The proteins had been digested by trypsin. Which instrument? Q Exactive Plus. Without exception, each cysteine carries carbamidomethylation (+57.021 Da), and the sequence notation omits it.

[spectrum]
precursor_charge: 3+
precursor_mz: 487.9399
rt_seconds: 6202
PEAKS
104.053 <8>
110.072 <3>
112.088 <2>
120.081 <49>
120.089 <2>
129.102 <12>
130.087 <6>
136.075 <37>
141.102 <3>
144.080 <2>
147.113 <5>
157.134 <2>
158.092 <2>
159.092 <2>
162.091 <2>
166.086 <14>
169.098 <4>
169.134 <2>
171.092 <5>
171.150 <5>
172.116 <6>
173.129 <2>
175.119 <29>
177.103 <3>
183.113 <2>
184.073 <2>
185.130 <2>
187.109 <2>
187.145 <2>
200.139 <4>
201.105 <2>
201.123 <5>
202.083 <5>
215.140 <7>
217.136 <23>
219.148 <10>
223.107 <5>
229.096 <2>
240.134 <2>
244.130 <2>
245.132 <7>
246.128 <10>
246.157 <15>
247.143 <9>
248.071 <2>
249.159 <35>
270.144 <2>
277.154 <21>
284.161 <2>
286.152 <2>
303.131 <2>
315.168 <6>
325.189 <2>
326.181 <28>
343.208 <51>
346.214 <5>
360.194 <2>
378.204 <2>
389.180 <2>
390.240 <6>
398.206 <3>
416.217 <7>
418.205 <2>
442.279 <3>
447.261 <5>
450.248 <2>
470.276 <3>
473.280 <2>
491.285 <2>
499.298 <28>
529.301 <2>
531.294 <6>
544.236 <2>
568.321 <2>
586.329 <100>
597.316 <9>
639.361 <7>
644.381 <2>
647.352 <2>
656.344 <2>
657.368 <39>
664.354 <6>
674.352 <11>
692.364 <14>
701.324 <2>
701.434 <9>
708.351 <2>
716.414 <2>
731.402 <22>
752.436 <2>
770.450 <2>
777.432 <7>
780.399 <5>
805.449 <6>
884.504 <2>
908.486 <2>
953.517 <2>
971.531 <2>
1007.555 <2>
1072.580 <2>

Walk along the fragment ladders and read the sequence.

Precursor: m/z 487.9399; charge: 3+; neutral mass: 1460.798 Da.

y ladder as read from the C-terminus, with water plus a proton (19.018) as the base:
y1 175.119: +156.101 = R
y2 246.157: +71.038 = A
y3 343.208: +97.051 = P
y4 442.279: +99.071 = V
y5 499.298: +57.019 = G
y6 586.329: +87.031 = S
y7 657.368: +71.039 = A
y8 770.450: +113.082 = L/I
y9 884.504: +114.054 = N
y10 971.531: +87.027 = S
y11 1072.580: +101.049 = T
From the last y ion to the whole peptide (MH+): 389.23 = residues left unassigned

b-ion series, N-terminus onward, starting at 1.007 (a proton):
b2 277.154: +276.147 = a gap that may be L/I + Y (this step gives no order)
b3 390.240: +113.086 = L/I
b4 491.285: +101.045 = T
b6 692.364: +201.079 = a gap that may be N + S (this step gives no order)
b7 805.449: +113.085 = L/I

Sequence with mass gaps: [gap 276.147]LTSNLASGVPAR. L = Leu or Ile.

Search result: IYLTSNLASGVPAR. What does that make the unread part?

Gap 276.147 -> IY (276.147)
Calculated mass 1460.799 Da; observed 1460.798 Da.

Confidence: near certain, 99%
Peak identities:
586.329 y6
343.208 y3
657.368 y7
136.075 immonium Y
249.159 a2
175.119 y1
326.181 y3-NH3
499.298 y5
731.402 precursor²⁺
277.154 b2
246.157 y2
692.364 b6
674.352 b6-H2O
416.217 LTSN internal
215.140 LT internal
639.361 y7-H2O
315.168 SNL internal
390.240 b3
805.449 b7
202.083 SN internal
169.098 PA internal
442.279 y4
141.102 PA-CO internal
491.285 b4
953.517 y10-H2O
184.073 SN-H2O internal
568.321 y6-H2O
1072.580 y11
112.088 immonium R-NH3
185.130 LA internal
770.450 y8
303.131 TSN internal
157.134 LA-CO internal
360.194 YLT-H2O internal
450.248 y13³⁺
752.436 y8-H2O
473.280 b4-H2O
325.189 GVPA internal
378.204 YLT internal
884.504 y9
187.145 LT-CO internal
971.531 y10
158.092 y1-NH3
244.130 SGV internal